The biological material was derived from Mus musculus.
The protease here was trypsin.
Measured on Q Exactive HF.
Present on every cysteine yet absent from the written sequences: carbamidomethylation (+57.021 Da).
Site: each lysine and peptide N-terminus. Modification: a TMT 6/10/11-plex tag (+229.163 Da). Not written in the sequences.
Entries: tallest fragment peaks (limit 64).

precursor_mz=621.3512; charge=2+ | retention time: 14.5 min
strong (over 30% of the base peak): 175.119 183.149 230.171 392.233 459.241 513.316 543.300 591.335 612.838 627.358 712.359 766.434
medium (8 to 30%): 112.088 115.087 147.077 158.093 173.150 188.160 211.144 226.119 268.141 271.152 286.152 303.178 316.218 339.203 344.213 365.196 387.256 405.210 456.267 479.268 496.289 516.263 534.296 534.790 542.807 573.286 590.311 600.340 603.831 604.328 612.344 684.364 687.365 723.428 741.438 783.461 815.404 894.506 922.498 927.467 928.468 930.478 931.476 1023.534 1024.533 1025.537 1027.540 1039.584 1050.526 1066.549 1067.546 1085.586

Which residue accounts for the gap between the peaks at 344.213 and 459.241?
The residue matching the gap of 115.028 is aspartate (D), residue mass 115.027.

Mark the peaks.
y1 175.119; y2 303.178; y4 513.316; y7 783.461; y7++ 392.233; b1 344.213; b2 459.241; b3 516.263; b4 573.286; b5++ 365.196; b8++ 534.296; y1-NH3 158.093; y2-NH3 286.152; y4-NH3 496.289; y7-NH3 766.434; b5-NH3 712.359; b6-NH3++ 405.210; b7-NH3 922.498; a1 316.218; prec-H2O++ 612.344; prec-NH3++ 612.838; int(PI-CO) 183.149; int(PI) 211.144; int(GGR) 271.152; int(PIQ) 339.203; R-NH3 immonium 112.088; tag ion 230.171

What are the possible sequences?
NDGGRPIQR
Estimated probability: 99%
Alternative assignments: none close